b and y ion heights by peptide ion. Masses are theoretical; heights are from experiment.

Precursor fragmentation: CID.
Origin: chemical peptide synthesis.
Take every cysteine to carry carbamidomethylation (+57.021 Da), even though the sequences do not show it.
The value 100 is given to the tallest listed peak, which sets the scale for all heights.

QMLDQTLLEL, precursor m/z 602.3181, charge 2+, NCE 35
#1 943.492=100% b8
#2 830.408=96% b7
#3 374.229=51% y3
#4 831.446=42% y7
#5 944.530=41% y8
#6 1072.534=37% b9
#7 261.145=36% y2
#8 588.360=34% y5
#9 717.324=25% b6
#10 487.313=23% y4
#11 488.217=21% b4
#12 616.276=12% b5
#13 373.190=9% b3
#14 260.106=6% b2
#15 716.419=5% y6
#16 1075.570=1% y9

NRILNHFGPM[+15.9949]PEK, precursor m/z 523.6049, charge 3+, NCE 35
#1 674.318=100% y6
#2 374.714=77% b6 2+
#3 611.362=45% b5
#4 448.248=44% b7 2+
#5 598.803=38% b10 2+
#6 711.851=36% b12 2+
#7 821.386=34% y7
#8 748.421=34% b6
#9 476.759=29% b8 2+
#10 617.296=22% y5
#11 411.197=18% y7 2+
#12 373.208=17% y3
#13 479.726=15% y8 2+
#14 649.832=4% y11 2+
#15 309.152=3% y5 2+
#16 276.155=2% y2
#17 895.490=2% b7
#18 593.290=2% y10 2+
#19 647.330=2% b11 2+
#20 337.663=2% y6 2+
#21 271.151=2% b2
#22 384.235=2% b3
#23 306.185=1% b5 2+
#24 952.511=1% b8
#25 536.748=1% y9 2+
#26 187.108=1% y3 2+
#27 260.625=1% y4 2+
#28 958.445=1% y8
#29 147.113=1% y1
#30 249.163=1% b4 2+
#31 520.244=1% y4
#32 1049.564=1% b9
#33 1293.652=1% b11

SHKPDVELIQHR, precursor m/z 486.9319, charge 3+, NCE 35
#1 553.320=100% y4
#2 553.801=100% y9 2+
#3 440.236=82% y3
#4 617.849=78% y10 2+
#5 453.738=68% b8 2+
#6 225.098=42% b2
#7 666.405=37% y5
#8 447.761=33% y7 2+
#9 333.706=19% y5 2+
#10 312.178=18% y2
#11 565.273=16% b5
#12 510.280=16% b9 2+
#13 397.196=16% b7 2+
#14 642.838=14% b11 2+
#15 664.341=12% b6
#16 793.384=12% b7
#17 175.119=11% y1
#18 906.468=9% b8
#19 795.447=9% y6
#20 353.193=8% b3
#21 277.164=8% y4 2+
#22 574.309=7% b10 2+
#23 398.227=7% y6 2+
#24 332.674=7% b6 2+
#25 450.246=6% b4
#26 283.140=5% b5 2+
#27 686.378=4% y11 2+
#28 505.275=3% y8 2+
#29 894.516=3% y7
#30 1019.552=2% b9
#31 1009.543=2% y8
#32 220.622=2% y3 2+
#33 177.100=2% b3 2+
#34 1106.595=1% y9
#35 156.593=1% y2 2+
#36 1147.611=1% b10

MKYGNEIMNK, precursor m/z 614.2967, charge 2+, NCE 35
#1 968.451=100% y8
#2 805.387=28% y7
#3 548.776=15% y9 2+
#4 260.143=14% b2
#5 423.206=13% b3
#6 967.438=10% b8
#7 836.397=8% b7
#8 505.280=7% y4
#9 392.196=6% y3
#10 261.156=6% y2
#11 1081.480=5% b9
#12 748.366=4% y6
#13 1096.546=4% y9
#14 723.313=4% b6
#15 634.323=3% y5
#16 594.270=2% b5
#17 480.228=1% b4
#18 484.222=1% b8 2+
#19 484.729=1% y8 2+
#20 541.244=1% b9 2+
#21 403.197=1% y7 2+
#22 317.665=1% y5 2+
#23 362.160=1% b6 2+
#24 297.639=1% b5 2+

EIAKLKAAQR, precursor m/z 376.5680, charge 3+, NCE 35
#1 443.285=100% y8 2+
#2 445.252=22% y4
#3 223.130=20% y4 2+
#4 343.719=17% y6 2+
#5 175.119=10% y1
#6 407.767=10% y7 2+
#7 303.178=9% y2
#8 243.134=6% b2
#9 499.827=5% y9 2+
#10 683.445=3% b6
#11 287.177=3% y5 2+
#12 442.266=2% b4
#13 477.293=2% b9 2+
#14 342.226=1% b6 2+
#15 187.611=1% y3 2+
#16 555.350=1% b5
#17 413.263=1% b8 2+
#18 314.171=1% b3
#19 686.431=1% y6
#20 374.215=1% y3
#21 573.347=1% y5
#22 278.179=1% b5 2+
#23 377.745=1% b7 2+
#24 754.482=1% b7
#25 152.092=1% y2 2+

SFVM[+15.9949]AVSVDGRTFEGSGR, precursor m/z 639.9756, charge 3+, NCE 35
#1 792.875=100% y15 2+
#2 842.410=81% y16 2+
#3 719.358=69% y14 2+
#4 683.839=51% y13 2+
#5 634.305=45% y12 2+
#6 483.741=28% y9 2+
#7 541.255=24% y10 2+
#8 590.789=19% y11 2+
#9 505.237=14% y5
#10 552.249=13% b5
#11 235.108=12% b2
#12 481.212=11% b4
#13 376.194=10% y4
#14 334.176=9% b3
#15 651.317=9% b6
#16 738.349=8% b7
#17 583.287=7% b11 2+
#18 707.345=7% b13 2+
#19 633.811=6% b12 2+
#20 753.353=6% y7
#21 652.305=5% y6
#22 771.867=4% b14 2+
#23 837.417=4% b8
#24 952.444=3% b9
#25 455.230=2% y8 2+
#26 377.180=1% y7 2+
#27 319.172=1% y3
#28 909.454=1% y8
#29 872.404=1% b17 2+
#30 966.475=1% y9
#31 915.944=1% y17 2+
#32 800.377=1% b15 2+
#33 1009.466=1% b10
#34 1165.567=1% b11
#35 1267.603=1% y12
#36 1081.502=1% y10
#37 188.601=1% y4 2+

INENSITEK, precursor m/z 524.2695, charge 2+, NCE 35
#1 820.405=100% y7
#2 691.362=36% y6
#3 934.448=34% y8
#4 377.203=31% y3
#5 228.134=31% b2
#6 467.727=22% y8 2+
#7 577.319=20% y5
#8 357.177=12% b3
#9 490.287=8% y4
#10 671.336=7% b6
#11 471.220=7% b4
#12 276.155=6% y2
#13 901.426=3% b8
#14 772.384=3% b7
#15 558.252=3% b5
#16 410.706=2% y7 2+
#17 147.113=1% y1
#18 346.185=1% y6 2+

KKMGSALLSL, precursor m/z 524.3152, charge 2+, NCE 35
#1 458.768=100% b9 2+
#2 829.496=49% b8
#3 445.259=31% b4
#4 445.302=31% y4
#5 219.134=29% y2
#6 415.252=26% b8 2+
#7 716.412=20% b7
#8 916.528=19% b9
#9 603.328=15% b6
#10 603.371=15% y6
#11 919.528=10% y9
#12 460.268=6% y9 2+
#13 332.218=6% y3
#14 660.393=6% y7
#15 791.433=5% y8
#16 388.238=5% b3
#17 358.710=4% b7 2+
#18 532.291=3% b5
#19 257.197=3% b2
#20 302.168=1% b6 2+

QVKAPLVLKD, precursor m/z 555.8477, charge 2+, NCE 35
#1 425.281=100% b8 2+
#2 736.472=47% b7
#3 442.284=47% y8 2+
#4 294.192=29% y5 2+
#5 883.561=24% y8
#6 684.429=21% y6
#7 262.140=19% y2
#8 849.556=18% b8
#9 375.224=13% y3
#10 474.292=11% y4
#11 755.466=10% y7
#12 427.266=9% b4
#13 637.403=6% b6
#14 977.651=6% b9
#15 228.134=5% b2
#16 319.205=4% b6 2+
#17 356.229=4% b3
#18 587.376=2% y5
#19 378.237=2% y7 2+
#20 982.630=1% y9